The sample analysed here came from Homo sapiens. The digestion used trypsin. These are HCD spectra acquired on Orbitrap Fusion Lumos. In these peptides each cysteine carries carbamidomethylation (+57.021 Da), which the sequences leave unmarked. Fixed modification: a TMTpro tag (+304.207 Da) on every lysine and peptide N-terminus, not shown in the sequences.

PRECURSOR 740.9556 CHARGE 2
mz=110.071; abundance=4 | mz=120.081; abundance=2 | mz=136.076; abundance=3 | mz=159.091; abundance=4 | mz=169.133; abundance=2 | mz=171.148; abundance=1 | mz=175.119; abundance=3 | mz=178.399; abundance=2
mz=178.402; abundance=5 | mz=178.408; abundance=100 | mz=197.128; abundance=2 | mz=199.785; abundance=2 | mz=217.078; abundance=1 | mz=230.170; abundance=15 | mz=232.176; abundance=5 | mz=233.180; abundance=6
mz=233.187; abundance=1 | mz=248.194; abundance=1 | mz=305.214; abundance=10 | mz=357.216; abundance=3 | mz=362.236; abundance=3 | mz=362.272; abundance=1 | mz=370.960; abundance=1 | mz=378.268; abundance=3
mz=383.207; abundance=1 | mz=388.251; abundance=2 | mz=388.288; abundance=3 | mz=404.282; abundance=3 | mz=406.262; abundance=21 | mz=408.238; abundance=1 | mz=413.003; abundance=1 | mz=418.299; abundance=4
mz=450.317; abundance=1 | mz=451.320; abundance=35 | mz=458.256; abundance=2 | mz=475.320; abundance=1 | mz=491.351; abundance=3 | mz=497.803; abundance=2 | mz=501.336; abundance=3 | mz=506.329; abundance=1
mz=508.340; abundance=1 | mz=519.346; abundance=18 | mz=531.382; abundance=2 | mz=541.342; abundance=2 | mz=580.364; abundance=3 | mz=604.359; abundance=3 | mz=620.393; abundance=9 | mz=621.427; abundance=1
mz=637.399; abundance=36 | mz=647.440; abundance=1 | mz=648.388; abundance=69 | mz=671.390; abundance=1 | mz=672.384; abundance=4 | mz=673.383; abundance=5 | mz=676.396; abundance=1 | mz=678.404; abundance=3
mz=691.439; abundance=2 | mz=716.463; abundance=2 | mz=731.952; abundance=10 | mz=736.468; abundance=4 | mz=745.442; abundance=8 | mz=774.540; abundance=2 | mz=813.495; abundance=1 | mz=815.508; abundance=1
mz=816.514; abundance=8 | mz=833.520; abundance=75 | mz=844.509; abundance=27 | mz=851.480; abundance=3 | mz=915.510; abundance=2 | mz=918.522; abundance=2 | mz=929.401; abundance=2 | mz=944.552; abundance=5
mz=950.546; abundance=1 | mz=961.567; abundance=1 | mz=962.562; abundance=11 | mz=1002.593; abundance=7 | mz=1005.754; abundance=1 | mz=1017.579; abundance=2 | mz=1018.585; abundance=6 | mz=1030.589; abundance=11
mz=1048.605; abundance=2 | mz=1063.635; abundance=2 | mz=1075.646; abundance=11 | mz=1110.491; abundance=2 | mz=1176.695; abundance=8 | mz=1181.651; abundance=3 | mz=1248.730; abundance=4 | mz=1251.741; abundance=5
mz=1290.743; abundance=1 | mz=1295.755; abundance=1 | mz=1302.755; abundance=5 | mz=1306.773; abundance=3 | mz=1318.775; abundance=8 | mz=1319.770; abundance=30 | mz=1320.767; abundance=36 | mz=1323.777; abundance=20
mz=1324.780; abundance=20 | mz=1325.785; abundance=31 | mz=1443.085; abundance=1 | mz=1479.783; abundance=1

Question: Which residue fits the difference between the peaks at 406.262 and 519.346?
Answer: Difference 113.084, in line with leucine or isoleucine (L/I) (residue mass 113.084).

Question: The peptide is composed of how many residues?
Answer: Its length is 7 residues.

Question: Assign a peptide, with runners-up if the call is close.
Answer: TLEPVWK
Assignment confidence: 99%

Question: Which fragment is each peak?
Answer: 159.091 is Imm-W, 169.133 is int. PV-CO, 197.128 is int. PV, 305.214 is whole tag, 378.268 is a1, 383.207 is int. PVW, 406.262 is b1, 451.320 is y1, 491.351 is a2, 501.336 is b2-H2O, 519.346 is b2, 620.393 is a3, 637.399 is y2, 648.388 is b3, 731.952 is precursor-H2O^2, 736.468 is y3, 745.442 is b4, 815.508 is y4-H2O, 816.514 is a5, 833.520 is y4, 844.509 is b5, 944.552 is y5-H2O, 962.562 is y5, 1002.593 is a6, 1030.589 is b6, 1075.646 is y6

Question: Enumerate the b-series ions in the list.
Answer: b1, b2, b3, b4, b5 and b6.

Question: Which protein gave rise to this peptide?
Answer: Rab11 family-interacting protein 2 (RAB11FIP2, Q7L804), residues 55 to 61.

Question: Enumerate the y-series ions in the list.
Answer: y1, y2, y3, y4, y5 and y6.